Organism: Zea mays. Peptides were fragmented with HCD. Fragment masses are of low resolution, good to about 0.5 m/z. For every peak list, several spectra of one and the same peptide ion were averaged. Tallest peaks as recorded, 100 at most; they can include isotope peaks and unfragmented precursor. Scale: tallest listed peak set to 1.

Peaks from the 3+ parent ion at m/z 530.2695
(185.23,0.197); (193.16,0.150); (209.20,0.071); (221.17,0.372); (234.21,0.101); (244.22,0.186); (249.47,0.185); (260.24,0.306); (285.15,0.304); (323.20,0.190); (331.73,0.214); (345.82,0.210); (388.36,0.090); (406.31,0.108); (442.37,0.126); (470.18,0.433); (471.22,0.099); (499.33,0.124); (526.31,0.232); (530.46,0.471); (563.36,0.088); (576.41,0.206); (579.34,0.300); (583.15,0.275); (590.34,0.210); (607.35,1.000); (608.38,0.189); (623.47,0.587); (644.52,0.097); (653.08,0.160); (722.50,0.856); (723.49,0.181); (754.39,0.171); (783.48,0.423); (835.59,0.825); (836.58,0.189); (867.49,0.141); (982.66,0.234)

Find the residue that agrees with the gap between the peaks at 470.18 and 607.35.
Gap of 137.17 observed, consistent with residue mass 137.06 for histidine (H).

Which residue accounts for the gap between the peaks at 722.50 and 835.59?
The gap equals 113.09 and corresponds to leucine or isoleucine (L/I), which has a residue mass of 113.08.

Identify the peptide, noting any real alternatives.
M[+15.9949]HANHFLVTDFLK
P(correct): 99%
Lower-ranked matches: none found

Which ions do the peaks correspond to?
mz,ion
260.24,y2
623.47,y5
722.50,y6
835.59,y7
982.66,y8
653.08,y11++
285.15,b2
470.18,b4
607.35,b5
754.39,b6
867.49,b7
323.20,b8+++
590.34,b5-NH3
579.34,a5
471.22,b4 M+1
608.38,b5 M+1
723.49,y6 M+1
836.58,y7 M+1

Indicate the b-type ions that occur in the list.
b2, b4, b5, b6, b7 and b8.

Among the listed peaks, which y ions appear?
y2, y5, y6, y7, y8 and y11.

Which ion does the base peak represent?
Assignment for m/z 607.35: b5, i.e. the first 5 residues (MHANH), charge 1+.

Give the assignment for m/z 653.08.
At m/z 653.08: y11++, corresponding to the last 11 residues (ANHFLVTDFLK), charge 2+.